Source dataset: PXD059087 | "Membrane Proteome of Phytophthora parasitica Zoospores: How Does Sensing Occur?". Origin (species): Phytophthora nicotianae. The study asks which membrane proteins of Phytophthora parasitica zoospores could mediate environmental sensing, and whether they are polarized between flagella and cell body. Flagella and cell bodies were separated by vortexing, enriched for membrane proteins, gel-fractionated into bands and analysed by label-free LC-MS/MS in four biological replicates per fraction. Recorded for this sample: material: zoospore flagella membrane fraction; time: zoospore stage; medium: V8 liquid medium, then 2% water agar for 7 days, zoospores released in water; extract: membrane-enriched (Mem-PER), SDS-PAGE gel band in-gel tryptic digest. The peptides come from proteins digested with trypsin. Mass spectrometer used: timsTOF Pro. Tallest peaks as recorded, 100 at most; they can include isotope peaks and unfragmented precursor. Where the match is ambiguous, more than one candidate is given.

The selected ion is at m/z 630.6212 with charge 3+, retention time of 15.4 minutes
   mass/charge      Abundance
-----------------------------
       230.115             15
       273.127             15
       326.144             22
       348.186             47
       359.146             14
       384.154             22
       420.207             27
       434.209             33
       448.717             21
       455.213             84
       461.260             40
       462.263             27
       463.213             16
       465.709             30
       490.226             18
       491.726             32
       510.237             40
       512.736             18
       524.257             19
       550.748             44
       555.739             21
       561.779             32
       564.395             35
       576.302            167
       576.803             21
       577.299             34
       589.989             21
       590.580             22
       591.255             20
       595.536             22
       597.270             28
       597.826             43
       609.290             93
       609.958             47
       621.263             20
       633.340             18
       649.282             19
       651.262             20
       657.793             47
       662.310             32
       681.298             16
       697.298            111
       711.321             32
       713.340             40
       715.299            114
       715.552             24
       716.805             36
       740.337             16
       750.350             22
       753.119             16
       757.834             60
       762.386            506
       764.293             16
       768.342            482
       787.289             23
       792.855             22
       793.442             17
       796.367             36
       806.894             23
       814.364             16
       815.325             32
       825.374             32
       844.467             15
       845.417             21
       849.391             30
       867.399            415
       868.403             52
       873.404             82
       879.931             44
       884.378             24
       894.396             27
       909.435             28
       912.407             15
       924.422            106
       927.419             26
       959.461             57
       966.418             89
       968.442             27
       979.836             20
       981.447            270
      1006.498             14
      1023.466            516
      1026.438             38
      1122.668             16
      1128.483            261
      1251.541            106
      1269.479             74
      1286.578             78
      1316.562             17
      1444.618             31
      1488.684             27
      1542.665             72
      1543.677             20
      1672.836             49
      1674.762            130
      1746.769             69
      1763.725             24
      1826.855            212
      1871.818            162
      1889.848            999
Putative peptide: GSAGEHSAAVGGM(ox)WDISNK
Match confidence: confident
Precursor mass error: +2.3 ppm
Bonds covered: 12 of 18
Observed mass: 1888.842 Da
Interpreted peaks: 230.115 (internal-SAA), 348.186 (y3), 384.154 (b5-H2O), 434.209 (b10 2+), 455.213 (y7 2+), 555.739 (b13-H2O 2+), 561.779 (y10 2+), 576.302 (y5), 609.290 (prec-CH4SO 3+), 657.793 (b14 2+), 697.298 (b8), 715.299 (b15 2+), 740.337 (a9), 762.386 (y6), 768.342 (b9), 845.417 (y7-CH4SO), 849.391 (b10-H2O), 867.399 (b10), 868.403 (b10 isotope), 873.404 (y17 2+), 909.435 (y7), 924.422 (b11), 959.461 (y9-CH4SO), 981.447 (b12), 1023.466 (y9), 1128.483 (b13), 1488.684 (y14), 1542.665 (b16), 1543.677 (b16 isotope), 1674.762 (y16), 1889.848 (prec)